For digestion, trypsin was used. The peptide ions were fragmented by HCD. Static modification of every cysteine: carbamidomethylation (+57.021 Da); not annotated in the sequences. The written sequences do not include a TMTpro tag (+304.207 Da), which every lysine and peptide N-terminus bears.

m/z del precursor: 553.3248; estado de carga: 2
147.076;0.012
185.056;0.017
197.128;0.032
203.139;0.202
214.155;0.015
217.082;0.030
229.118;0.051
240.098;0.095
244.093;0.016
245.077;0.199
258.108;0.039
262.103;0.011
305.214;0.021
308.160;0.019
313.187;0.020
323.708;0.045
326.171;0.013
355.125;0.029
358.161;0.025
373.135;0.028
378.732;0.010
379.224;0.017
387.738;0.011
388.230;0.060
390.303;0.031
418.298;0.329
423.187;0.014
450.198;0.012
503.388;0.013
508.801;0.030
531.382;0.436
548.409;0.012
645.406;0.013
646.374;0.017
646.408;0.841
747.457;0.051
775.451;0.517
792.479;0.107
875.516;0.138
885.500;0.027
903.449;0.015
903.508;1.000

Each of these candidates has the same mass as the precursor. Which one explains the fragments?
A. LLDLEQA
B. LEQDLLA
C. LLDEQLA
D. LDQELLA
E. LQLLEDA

Answer C: LLDEQLA. How many b and y ions match? 3 for A, 3 for B, 6 for C, 3 for D and 1 for E.

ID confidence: very likely
Interpreted peaks: b5 = 903.508, b3 = 646.408, b4 = 775.451, b2 = 531.382, b1 = 418.298, y2 = 203.139, internal DE = 245.077, a5 = 875.516, internal EQ-H2O = 240.098, internal LD = 229.118, a4 = 747.457, internal EQ = 258.108, a1 = 390.303, internal DE-CO = 217.082, internal DEQ-H2O = 355.125, internal DEQ = 373.135, b5-H2O = 885.500, internal LDE = 358.161, cleaved tag = 305.214, y3-H2O = 313.187, a2 = 503.388